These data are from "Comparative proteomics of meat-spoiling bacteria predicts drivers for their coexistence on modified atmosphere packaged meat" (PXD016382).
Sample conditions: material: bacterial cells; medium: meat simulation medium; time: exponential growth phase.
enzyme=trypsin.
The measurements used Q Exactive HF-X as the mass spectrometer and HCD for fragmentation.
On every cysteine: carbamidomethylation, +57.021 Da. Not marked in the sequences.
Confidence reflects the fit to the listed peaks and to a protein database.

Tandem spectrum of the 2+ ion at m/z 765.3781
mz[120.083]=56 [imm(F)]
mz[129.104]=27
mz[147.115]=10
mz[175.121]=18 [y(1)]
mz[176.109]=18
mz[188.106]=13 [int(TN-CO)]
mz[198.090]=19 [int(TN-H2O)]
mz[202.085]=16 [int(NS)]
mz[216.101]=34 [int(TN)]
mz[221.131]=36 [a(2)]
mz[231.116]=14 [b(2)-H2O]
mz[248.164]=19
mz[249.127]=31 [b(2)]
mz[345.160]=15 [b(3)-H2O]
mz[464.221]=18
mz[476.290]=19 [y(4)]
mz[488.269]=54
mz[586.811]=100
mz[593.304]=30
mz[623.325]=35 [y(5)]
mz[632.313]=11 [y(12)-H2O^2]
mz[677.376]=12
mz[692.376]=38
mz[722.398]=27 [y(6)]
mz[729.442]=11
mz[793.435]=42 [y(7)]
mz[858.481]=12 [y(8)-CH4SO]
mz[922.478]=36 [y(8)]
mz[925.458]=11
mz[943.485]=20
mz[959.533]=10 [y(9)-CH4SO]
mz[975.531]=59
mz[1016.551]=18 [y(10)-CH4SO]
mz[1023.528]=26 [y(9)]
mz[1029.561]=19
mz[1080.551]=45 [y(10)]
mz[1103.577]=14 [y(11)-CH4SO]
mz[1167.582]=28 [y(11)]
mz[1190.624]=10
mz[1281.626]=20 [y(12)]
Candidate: FTNSGTEAVM[Oxidation]STIR
How sure: 99%
Precursor mass error: +14.7 ppm; Intensity explained: 57%; Cleavages seen: 10 of 13; Neutral mass: 1528.742 Da; Residues whose order the peaks leave open: F1-T2, S11-I13